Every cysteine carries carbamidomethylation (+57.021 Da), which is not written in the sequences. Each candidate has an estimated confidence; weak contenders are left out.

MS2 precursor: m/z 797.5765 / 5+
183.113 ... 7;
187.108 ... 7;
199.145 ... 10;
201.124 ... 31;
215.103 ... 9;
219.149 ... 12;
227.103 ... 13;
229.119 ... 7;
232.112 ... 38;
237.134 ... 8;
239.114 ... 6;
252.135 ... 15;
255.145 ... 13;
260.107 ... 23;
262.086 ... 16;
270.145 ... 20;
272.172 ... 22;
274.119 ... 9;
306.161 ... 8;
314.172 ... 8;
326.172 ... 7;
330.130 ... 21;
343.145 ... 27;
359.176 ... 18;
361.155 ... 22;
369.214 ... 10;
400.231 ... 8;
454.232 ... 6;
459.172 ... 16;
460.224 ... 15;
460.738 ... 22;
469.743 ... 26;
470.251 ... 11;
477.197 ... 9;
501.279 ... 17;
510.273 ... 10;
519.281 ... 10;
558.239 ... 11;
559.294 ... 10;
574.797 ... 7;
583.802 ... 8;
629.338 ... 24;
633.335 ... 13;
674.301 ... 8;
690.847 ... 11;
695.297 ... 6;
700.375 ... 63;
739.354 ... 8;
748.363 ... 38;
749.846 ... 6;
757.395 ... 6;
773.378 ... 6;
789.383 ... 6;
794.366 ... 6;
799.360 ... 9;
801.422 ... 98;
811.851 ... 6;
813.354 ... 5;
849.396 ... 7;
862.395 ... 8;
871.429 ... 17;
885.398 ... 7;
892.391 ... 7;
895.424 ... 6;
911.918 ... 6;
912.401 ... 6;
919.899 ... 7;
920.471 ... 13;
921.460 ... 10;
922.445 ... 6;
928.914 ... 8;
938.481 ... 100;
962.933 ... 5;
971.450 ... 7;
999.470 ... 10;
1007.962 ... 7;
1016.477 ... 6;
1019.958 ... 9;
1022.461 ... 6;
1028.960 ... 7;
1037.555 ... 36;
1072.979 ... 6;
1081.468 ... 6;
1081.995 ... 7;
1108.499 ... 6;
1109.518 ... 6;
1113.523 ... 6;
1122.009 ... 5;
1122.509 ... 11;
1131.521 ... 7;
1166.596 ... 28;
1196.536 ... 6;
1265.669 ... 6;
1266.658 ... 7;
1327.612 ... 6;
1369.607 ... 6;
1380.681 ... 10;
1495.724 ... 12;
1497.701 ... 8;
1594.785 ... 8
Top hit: VTCVVVDISKDDPEVQFSWFVDDVEVHTAQTQPR plus a calcium ion in place of two protons (+37.947 Da), site not determined, probability 0.90
Precursor neutral mass: 3982.846 Da
Annotation: 938.48 = y8; 801.42 = y7; 700.38 = y6; 748.36 = y13^2; 232.11 = int. CV-CO; 1037.56 = y9; 201.12 = b2; 1166.60 = y10; 343.15 = b3-H2O; 469.74 = y8^2; 629.34 = y5; 260.11 = int. CV; 460.74 = y8-H2O^2; 272.17 = y2; 361.16 = b3; 330.13 = int. VDD; 359.18 = int. CVV; 871.43 = y15^2; 501.28 = y4; 262.09 = int. TC; 459.17 = int. DDVE; 460.22 = b4; 633.34 = y11^2; 920.47 = y8-H2O; 255.15 = y2-NH3; 227.10 = int. PE; 1495.72 = y13; 690.85 = y12^2; 1122.51 = b19^2 13C; 559.29 = b5; 199.15 = int. VV; 1380.68 = y12; 921.46 = y8-NH3; 510.27 = y9-H2O^2; 999.47 = y17-NH3^2; 519.28 = y9^2; 274.12 = int. SW; 1019.96 = b18-H2O^2; 215.10 = int. VD; 477.20 = int. FVDD; 739.35 = y13-H2O^2; 583.80 = y10^2; 400.23 = y3; 237.13 = int. VH; 314.17 = int. VVD; 1594.79 = y14; 187.11 = int. VD-CO; 574.80 = y10-H2O^2; 1028.96 = b18^2; 229.12 = int. DI; 183.11 = b2-H2O; 326.17 = int. PEV; 1265.67 = y11; 789.38 = y14-NH3^2; 239.11 = int. HT; 454.23 = int. PEVQ; 1369.61 = b12; 1109.52 = y28^3; 911.92 = b16^2; 773.38 = b7; 1122.01 = b19^2

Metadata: The proteins had been digested by trypsin. Fragment spectra were generated by HCD and measured on Q Exactive.